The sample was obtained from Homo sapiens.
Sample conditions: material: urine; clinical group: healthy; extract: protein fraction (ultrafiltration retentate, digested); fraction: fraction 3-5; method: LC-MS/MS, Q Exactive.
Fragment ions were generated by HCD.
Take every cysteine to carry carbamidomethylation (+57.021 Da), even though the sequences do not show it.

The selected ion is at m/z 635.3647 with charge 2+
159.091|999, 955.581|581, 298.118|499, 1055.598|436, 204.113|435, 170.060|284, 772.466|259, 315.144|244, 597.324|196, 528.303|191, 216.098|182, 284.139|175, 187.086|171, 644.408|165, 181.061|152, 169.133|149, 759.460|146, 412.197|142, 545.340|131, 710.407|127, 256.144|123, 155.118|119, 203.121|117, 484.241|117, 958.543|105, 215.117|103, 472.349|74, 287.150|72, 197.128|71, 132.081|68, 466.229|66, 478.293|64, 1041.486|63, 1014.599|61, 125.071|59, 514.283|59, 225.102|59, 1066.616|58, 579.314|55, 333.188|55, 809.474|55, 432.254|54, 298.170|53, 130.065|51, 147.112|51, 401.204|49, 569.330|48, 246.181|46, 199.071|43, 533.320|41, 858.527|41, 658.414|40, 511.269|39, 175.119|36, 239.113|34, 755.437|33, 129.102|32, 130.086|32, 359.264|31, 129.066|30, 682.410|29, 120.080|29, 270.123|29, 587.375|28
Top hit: WQPVTADLIVK (0.99)
Formula: C60H96N14O16
Calculated mass: 1268.7129 Da
Precursor error: +1.6 ppm
Matched intensity: 44%
Backbone bonds with an ion: 9 of 10
Organism: Homo sapiens
Marked peaks:
| m/z | ion |
|---|---|
| 159.091 | immonium W |
| 955.581 | y9 |
| 298.118 | b2-NH3 |
| 315.144 | b2 |
| 597.324 | internal-PVTADL |
| 759.460 | y7 |
| 412.197 | b3 |
| 484.241 | internal-PVTAD |
| 472.349 | y4 |
| 287.150 | a2 |
| 478.293 | y9++ |
| 1066.616 | y10-NH3 |
| 147.112 | y1 |
| 401.204 | internal-TADL |
| 246.181 | y2 |
| 533.320 | y10-H2O++ |
| 858.527 | y8 |
| 658.414 | y6 |
| 511.269 | b4 |
| 129.102 | y1-H2O |
| 130.086 | y1-NH3 |
| 359.264 | y3 |
| 587.375 | y5 |
Apparently also in the isolation window: SQPWQVLVASR, charge 2, m/z 635.85; its peaks: y1 175.119, b2 216.098, y3 333.188, y4 432.254, y5 545.340, y6 644.408, y7 772.466, y8 958.543, y9 1055.598